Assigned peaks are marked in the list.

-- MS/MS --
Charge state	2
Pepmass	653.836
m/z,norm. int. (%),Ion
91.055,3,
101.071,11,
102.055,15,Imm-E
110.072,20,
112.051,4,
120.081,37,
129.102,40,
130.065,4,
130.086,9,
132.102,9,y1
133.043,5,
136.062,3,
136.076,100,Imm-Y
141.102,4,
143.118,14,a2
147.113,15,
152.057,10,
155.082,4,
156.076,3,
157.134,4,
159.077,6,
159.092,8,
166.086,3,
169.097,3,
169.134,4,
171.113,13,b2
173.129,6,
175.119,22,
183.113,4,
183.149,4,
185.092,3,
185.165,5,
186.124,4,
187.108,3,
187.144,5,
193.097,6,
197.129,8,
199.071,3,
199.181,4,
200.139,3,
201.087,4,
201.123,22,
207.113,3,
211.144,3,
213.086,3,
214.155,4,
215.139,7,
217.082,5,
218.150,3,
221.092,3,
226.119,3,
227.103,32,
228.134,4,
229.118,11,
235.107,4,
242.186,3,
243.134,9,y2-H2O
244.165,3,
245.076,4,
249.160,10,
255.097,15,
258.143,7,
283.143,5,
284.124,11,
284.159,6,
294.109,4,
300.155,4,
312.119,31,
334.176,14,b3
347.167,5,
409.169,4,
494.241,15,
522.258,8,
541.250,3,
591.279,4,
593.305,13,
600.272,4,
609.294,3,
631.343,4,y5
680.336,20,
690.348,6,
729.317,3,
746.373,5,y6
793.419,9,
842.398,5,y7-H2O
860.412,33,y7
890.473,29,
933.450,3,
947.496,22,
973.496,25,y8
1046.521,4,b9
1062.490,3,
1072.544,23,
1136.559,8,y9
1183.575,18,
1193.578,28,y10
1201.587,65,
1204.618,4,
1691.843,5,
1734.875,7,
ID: IGYLNDRVDEL (prob. 99%)
Modified residues: none
Molecular formula: C57H91N15O20
Calculated monoisotopic mass: 1305.6565 Da
Share of listed intensity explained: 27%
Bond coverage: 8 of 10
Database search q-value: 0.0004
Species: Mus musculus
Termini: one end was not made by the enzyme
Residues the ladder does not order: R7-D9

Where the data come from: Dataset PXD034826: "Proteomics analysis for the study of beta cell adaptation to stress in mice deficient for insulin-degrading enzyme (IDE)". In terms of species, the sample is from Mus musculus. Experimental condition: strain: NOD; material: pancreatic islets. The sample was digested using trypsin. Instrument used: timsTOF. Processing: isotope clusters collapsed and converted to charge 1; other peaks left as measured.